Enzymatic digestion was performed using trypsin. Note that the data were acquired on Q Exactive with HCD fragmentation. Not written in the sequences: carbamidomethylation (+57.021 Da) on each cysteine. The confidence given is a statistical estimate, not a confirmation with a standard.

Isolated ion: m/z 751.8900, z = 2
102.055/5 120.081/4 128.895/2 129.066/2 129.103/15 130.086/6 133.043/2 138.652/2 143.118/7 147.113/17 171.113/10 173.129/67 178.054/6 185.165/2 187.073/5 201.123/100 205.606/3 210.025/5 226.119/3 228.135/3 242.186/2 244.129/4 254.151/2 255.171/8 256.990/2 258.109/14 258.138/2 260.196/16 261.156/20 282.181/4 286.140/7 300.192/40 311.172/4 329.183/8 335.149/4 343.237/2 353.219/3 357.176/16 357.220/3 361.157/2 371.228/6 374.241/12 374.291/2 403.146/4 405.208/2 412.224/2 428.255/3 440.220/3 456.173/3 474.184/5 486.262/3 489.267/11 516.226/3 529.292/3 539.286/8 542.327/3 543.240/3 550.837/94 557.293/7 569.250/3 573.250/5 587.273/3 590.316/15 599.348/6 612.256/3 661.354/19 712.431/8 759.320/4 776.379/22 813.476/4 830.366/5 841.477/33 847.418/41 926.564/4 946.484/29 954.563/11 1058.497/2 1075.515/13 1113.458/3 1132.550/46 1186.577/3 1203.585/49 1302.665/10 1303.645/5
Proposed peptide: SLVAGEVADATDINK
Certainty: 99%
Chemical formula: C63H107N17O25
Calculated mass: 1501.7624 Da
Explained intensity: 66%
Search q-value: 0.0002
Peaks accounted for:
y1: 147.113
y2: 261.156
y3: 374.241
y4: 489.267
y5: 590.316
y6: 661.354
y7: 776.379
y8: 847.418
y9: 946.484
y11: 1132.550
y12: 1203.585
y13: 1302.665
b2: 201.123
b3: 300.192
b4: 371.228
b5: 428.255
b6: 557.293
y1-18: 129.103
y1-17: 130.086
y2-17: 244.129
y10-17: 1058.497
b3-18: 282.181
b4-18: 353.219
b6-18: 539.286
a2: 173.129
a4: 343.237
int AG: 129.066
int VA-28: 143.118
int VA: 171.113
int GE: 187.073
int IN: 228.135
int AGE: 258.109
int GEV: 286.140
int VAGE: 357.176
int DATD: 403.146
Imm-E: 102.055